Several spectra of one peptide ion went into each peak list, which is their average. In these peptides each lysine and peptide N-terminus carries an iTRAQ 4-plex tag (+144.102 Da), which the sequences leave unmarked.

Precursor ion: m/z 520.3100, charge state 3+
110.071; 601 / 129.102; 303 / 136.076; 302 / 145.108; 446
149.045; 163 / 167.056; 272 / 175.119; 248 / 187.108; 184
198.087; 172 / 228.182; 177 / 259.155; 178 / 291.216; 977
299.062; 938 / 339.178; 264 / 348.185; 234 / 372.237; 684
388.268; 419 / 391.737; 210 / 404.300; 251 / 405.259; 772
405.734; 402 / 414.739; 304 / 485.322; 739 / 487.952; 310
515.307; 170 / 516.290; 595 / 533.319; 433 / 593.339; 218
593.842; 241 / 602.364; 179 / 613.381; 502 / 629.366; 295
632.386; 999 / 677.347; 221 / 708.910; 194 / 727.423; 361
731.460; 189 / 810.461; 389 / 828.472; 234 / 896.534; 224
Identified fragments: y(1)+ +K at 291.216, y(2)+ +N at 405.259, y(3)+ +Q at 533.319, y(4)+ +V at 632.386, y(5)+ +V at 731.460, b(1)+ +N at 259.155, b(2)+ +I at 372.237, b(3)+ +I at 485.322, b(4)+ +Q at 613.381, b(5)+ +N at 727.423, b(6)+ +T at 828.472, y(3)-H2O+ at 515.307, y(3)-NH3+ at 516.290, b(6)-H2O+ at 810.461, cleaved tag at 145.108
Candidate peptides:
- NIIQNTVVQNK: 0.99
Modified residues: only the fixed ones; Elemental formula: C62[13C]6H119N19[15N]2O20; Calculated mass: 1557.9082 Da; Share of listed intensity explained: 51%

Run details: Sample origin: Plasmodium falciparum. Frag. method: HCD.